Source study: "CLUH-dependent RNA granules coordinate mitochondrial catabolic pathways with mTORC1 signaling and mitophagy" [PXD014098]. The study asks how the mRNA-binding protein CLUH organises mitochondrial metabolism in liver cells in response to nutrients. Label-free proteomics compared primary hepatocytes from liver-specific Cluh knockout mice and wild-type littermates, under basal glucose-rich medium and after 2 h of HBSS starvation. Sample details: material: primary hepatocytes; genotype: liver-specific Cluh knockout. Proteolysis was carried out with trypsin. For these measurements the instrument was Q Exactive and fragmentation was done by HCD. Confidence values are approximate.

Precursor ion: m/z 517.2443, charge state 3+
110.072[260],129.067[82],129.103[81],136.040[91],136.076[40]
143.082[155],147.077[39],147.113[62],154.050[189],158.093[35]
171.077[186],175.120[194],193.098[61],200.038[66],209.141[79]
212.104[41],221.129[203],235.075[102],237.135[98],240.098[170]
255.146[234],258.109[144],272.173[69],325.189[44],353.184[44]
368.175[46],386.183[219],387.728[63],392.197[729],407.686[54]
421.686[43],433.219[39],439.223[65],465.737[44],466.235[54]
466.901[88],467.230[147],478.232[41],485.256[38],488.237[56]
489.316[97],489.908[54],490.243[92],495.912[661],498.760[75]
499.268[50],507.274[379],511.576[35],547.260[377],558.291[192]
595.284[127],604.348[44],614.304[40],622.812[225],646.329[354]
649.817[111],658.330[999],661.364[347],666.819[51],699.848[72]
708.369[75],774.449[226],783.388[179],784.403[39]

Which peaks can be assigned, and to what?
175.120 is y1 +R, 467.230 is y3 +YE, 595.284 is y4 +Q, 708.369 is y5 +L, 558.291 is y8^2+ +NRH, 622.812 is y9^2+ +E, 658.330 is y10^2+ +A, 439.223 is y10^3+, 488.237 is y11^3+ +M(ox), 235.075 is b2 +SM(ox), 421.686 is b7^2+, 158.093 is y1-17, 614.304 is y9-17^2+, 649.817 is y10-17^2+, 171.077 is b2-64, 495.912 is p-64^3+, 110.072 is immonium H, 136.076 is immonium Y

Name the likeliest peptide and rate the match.
#1 SM(ox)AENRHLQYER, probability 0.99